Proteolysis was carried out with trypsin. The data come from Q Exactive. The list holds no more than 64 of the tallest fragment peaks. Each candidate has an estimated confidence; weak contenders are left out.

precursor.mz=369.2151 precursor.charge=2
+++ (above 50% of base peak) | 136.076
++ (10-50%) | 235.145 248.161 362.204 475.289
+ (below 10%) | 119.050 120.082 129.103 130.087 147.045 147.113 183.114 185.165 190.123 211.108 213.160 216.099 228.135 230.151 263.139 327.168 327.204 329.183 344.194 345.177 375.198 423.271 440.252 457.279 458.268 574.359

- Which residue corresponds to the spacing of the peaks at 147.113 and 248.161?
  The two peaks differ by 101.048; this matches threonine (T), residue mass 101.048.

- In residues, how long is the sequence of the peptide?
  7 residues in total.

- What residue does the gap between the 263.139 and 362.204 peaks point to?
  Subtraction gives 99.065, which matches the residue mass of valine (V) (99.068).

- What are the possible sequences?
  YVVAGTK 0.95

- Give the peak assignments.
  136.076: imm. Y
235.145: a2
248.161: y2
475.289: y5
362.204: b3
129.103: y1-H2O
147.113: y1
228.135: int. VAG
574.359: y6
230.151: y2-H2O
130.087: y1-NH3
329.183: int. VAGT
457.279: y5-H2O
344.194: b3-H2O
263.139: b2
327.204: int. VVAG

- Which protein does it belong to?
  Endoglucanase (SAMN04487775_101348, A0A1I3I696, Treponema bryantii), residues 148 to 154.

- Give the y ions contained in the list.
  y1, y2, y5 and y6.